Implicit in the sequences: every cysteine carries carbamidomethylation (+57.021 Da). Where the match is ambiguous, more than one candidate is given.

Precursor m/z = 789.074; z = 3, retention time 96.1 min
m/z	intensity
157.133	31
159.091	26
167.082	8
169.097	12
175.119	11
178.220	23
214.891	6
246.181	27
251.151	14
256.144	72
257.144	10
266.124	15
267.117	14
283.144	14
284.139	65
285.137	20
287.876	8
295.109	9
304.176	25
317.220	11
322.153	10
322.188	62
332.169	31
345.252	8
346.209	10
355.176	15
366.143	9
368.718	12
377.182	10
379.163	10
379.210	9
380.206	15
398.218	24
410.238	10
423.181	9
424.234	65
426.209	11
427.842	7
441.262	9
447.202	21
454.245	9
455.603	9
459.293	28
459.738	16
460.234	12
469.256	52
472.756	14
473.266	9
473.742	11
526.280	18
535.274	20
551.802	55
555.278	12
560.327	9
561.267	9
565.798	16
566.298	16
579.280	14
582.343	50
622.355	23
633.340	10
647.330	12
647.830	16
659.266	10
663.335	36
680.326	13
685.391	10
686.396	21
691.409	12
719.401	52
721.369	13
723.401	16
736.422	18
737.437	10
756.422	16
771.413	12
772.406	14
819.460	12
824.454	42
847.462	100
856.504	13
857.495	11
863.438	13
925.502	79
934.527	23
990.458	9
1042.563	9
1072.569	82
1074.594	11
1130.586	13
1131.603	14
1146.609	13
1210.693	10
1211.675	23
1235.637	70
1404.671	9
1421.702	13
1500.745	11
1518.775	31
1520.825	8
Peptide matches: {"AIHFIHQPWYFTTTYNVVK": "99%"}
Formula: C116H161N27O27; Calculated monoisotopic mass: 2364.2055 Da; Share of listed intensity explained: 63%; Bonds covered: 15 of 18; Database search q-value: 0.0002; Observed mass: 2364.200 Da; Order not fixed by the main ion series: A1-H3, V18-K19
Fragment matches:
y2	246.181
y3	345.252
y4	459.293
y5	622.355
y6	723.401
y7	824.454
y8	925.502
y9	1072.569
y10	1235.637
y11	1421.702
y12	1518.775
b3	322.188
b4	469.256
b5	582.343
b6	719.401
b7	847.462
b7^2+	424.234
b8^2+	472.756
b9	1130.586
b9^2+	565.798
b10^2+	647.330
y8-H2O^2+	454.245
y11-NH3	1404.671
y12-H2O	1500.745
b3-H2O	304.176
b14-H2O^2+	863.438
a2	157.133
a4	441.262
a6	691.409
a7	819.460
int(IH)	251.151
int(PW-CO)	256.144
int(HQ)	266.124
int(PW)	284.139
int(HF)	285.137
int(YNV)	377.182
int(TYN)	379.163
int(IHQ)	379.210
int(IHF)	398.218
int(PWY)	447.202
int(FIHQ)	526.280
Imm-W	159.091
b9^2+ 13C	566.298
b10^2+ 13C	647.830

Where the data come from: Species of origin: Homo sapiens. Recorded for this sample: material: retinal pigment epithelium, organelle-enriched fraction; clinical group: no AMD (Minnesota Grading System stage 1). The digestion used trypsin. Instrument of acquisition: Orbitrap Fusion Lumos.